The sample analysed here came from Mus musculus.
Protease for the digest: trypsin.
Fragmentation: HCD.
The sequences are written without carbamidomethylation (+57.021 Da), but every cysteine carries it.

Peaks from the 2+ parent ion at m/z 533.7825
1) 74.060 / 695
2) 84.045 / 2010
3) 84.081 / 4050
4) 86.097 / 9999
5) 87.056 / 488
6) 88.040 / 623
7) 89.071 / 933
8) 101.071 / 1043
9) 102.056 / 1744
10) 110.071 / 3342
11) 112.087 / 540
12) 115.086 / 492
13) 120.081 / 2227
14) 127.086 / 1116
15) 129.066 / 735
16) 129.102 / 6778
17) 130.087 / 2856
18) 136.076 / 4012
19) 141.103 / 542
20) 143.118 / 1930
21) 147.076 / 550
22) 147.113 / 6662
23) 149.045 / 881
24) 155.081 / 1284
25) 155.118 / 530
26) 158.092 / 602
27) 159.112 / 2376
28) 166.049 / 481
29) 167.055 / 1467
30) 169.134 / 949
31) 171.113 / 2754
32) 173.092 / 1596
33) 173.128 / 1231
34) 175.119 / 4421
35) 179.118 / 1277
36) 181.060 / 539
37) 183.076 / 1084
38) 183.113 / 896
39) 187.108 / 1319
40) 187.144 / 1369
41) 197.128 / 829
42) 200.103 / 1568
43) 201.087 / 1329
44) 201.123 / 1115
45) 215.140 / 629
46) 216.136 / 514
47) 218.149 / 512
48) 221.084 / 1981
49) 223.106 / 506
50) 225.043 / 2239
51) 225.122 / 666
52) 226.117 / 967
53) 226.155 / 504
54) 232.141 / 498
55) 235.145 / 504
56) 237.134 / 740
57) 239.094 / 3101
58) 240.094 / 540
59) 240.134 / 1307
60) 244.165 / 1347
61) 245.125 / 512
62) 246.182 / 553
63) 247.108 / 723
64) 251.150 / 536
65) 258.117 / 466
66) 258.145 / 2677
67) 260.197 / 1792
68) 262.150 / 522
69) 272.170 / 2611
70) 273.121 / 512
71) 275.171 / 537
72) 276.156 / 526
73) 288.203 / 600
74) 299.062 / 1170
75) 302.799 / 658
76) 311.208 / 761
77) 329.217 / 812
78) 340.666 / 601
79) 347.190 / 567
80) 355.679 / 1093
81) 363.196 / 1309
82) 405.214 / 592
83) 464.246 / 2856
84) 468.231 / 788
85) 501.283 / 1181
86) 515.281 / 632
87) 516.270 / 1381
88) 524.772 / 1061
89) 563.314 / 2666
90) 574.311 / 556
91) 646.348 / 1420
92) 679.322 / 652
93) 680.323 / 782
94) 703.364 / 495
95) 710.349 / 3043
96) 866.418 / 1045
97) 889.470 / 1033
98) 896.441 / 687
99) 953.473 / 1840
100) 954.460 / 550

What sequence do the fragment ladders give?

Charge 2+ and m/z 533.7825 put the neutral mass of the precursor at 1065.550 Da.

y ions: C-terminus first, starting mass water plus a proton (19.018):
y1 175.119: +156.101 = R
y2 262.150: +87.031 = S
y3 363.196: +101.046 = T
y4 464.246: +101.050 = T
y5 563.314: +99.068 = V
y6 710.349: +147.035 = M(+15.99)
y ion 896.441: +186.092 = possibly W, or S + V
y ion 953.473: +57.032 = G
Last y -> MH+ (whole peptide): 113.08 = L/I

The b series is read from the N-terminus and starts from a proton (1.007):
b2 171.113: +170.106 = possibly A + V, or G + L/I
b3 258.145: +87.032 = S

Joining the ladders at b 258.145 and y 710.349: 99.07 = V

Assigned peptide IGSVM[Oxidation]VTTSR, theoretical mass 1065.549 Da. Caveat: nothing in these steps tells L from I.

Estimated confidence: 0.99
Fragment ions:
86.097 immonium L/I
175.119 y1
710.349 y6
464.246 y4
171.113 b2
258.145 b3
563.314 y5
143.118 a2
953.473 y9
646.348 y6-CH4SO
363.196 y3
240.134 b3-H2O
355.679 y6²⁺
524.772 prec-H2O²⁺
889.470 y9-CH4SO
468.231 y9-H2O²⁺
74.060 immonium T
896.441 y8
158.092 y1-NH3
405.214 y7²⁺
112.087 immonium R-NH3
262.150 y2
245.125 y2-NH3